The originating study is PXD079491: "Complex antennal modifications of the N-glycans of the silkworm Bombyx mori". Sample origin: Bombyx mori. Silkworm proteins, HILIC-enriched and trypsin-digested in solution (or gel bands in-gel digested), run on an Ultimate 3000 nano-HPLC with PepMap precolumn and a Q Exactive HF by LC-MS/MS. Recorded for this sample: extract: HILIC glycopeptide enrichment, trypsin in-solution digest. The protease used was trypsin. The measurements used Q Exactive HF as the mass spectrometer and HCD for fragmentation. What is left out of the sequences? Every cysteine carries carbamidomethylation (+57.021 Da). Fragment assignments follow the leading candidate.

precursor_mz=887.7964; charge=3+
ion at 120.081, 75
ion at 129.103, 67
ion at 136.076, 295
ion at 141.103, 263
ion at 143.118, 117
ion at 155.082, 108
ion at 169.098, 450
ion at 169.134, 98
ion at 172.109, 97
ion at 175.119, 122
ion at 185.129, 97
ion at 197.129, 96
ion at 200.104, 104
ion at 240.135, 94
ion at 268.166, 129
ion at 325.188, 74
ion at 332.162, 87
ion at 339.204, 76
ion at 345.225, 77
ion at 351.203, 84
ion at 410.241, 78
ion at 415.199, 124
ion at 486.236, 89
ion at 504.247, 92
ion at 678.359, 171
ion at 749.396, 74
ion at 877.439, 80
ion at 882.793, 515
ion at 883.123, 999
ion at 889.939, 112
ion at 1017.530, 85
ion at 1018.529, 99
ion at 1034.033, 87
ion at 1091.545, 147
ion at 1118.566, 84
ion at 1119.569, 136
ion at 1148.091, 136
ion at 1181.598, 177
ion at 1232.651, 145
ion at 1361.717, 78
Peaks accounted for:
- 175.119: y1
- 345.225: y3
- 1118.566: y10
- 200.104: b2
- 172.109: a2
ID: QAGLIDSHLVMHQLTCNGVLEGIR (60%)
Observed mass: 2660.367 Da